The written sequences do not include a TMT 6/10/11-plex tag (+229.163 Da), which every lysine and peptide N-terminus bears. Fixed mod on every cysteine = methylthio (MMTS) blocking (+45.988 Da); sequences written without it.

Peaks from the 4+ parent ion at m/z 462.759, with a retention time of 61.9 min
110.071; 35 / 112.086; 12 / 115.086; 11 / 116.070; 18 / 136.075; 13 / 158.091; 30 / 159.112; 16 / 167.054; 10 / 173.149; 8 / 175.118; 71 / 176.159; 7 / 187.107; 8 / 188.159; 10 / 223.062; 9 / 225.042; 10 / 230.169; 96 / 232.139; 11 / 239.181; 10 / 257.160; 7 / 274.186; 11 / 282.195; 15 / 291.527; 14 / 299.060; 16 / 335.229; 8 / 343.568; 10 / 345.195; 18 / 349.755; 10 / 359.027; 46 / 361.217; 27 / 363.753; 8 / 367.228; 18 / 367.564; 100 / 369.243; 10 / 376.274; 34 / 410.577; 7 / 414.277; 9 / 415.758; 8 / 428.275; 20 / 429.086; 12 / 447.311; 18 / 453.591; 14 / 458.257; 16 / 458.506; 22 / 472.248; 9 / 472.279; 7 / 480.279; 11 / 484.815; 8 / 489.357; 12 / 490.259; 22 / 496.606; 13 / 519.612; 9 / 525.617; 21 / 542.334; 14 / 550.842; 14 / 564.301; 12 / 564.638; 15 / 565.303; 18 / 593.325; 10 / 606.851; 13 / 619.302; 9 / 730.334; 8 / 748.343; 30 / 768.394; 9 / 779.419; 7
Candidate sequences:
  RKELDEEESVR (near certain)
Modifications: only the fixed ones | Elemental formula: C72[13C]8H136N20[15N]2O27 | Share of listed intensity explained: 56% | Bond coverage: 7 of 10 | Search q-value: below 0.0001 | Protein: KIF-binding protein (Kifbp, Q4G074) | Neutral mass: 1847.007 Da | Order not shown by the fragments: R1-E3, L4-D5
Peak identities:
| m/z | ion |
|---|---|
| 112.086 | immonium R-NH3 |
| 158.091 | y1-NH3 |
| 159.112 | internal-SV-CO |
| 175.118 | y1 |
| 187.107 | internal-SV |
| 230.169 | intact tag |
| 257.160 | y2-NH3 |
| 274.186 | y2 |
| 291.527 | b3^3+ |
| 361.217 | y3 |
| 363.753 | b2-NH3^2+ |
| 367.564 | b5^3+ |
| 410.577 | b6^3+ |
| 428.275 | b3-NH3^2+ |
| 453.591 | b7^3+ |
| 458.257 | p-H2O^4+ |
| 458.506 | p-NH3^4+ |
| 472.248 | y4-H2O |
| 484.815 | b4-NH3^2+ |
| 490.259 | y4 |
| 496.606 | b8^3+ |
| 525.617 | b9^3+ |
| 542.334 | b5-NH3^2+ |
| 550.842 | b5^2+ |
| 606.851 | b6-NH3^2+ |
| 619.302 | y5 |
| 730.334 | y6-H2O |
| 748.343 | y6 |

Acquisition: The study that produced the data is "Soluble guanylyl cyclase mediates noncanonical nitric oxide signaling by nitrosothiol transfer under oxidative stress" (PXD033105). Organisms in this study: Mus musculus and Rattus norvegicus. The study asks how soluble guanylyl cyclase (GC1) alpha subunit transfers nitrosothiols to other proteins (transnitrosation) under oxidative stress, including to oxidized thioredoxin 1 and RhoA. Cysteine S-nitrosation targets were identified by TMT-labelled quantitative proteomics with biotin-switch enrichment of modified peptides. Proteins digested with trypsin, TMT 10-plex labelled, pooled, high-pH RP fractionated; biotinylated (formerly S-nitrosated) peptides enriched by avidin affinity; nano-LC C18 on Orbitrap, data-dependent CID MS/MS. The protein sample was treated with trypsin for digestion. These spectra were measured on Q Exactive HF.